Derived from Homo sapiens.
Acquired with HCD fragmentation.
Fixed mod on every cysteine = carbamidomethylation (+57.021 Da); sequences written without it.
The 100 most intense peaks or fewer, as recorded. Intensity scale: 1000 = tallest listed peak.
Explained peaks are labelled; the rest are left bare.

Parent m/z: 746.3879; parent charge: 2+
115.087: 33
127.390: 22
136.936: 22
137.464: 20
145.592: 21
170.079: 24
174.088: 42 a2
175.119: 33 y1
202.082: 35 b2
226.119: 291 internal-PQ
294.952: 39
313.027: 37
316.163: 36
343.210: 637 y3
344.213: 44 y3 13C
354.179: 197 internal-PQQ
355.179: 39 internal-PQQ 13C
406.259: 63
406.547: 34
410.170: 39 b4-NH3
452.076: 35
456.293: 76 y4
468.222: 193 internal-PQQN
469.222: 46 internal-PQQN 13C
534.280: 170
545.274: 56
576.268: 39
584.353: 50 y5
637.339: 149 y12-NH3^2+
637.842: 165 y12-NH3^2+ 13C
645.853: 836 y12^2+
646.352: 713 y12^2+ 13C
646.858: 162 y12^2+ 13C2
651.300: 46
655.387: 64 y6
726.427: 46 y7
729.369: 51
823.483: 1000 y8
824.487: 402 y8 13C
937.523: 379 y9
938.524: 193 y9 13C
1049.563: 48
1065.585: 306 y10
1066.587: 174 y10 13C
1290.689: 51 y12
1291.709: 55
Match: NSPQQNPAAQIPAR [secure]
Error: +1.5 ppm
Cleavages seen: 10 of 13
Protein's organism: Homo sapiens
Neutral mass: 1490.761 Da
Stretches of unproven order: N1-S2, P3-Q4, P12-A13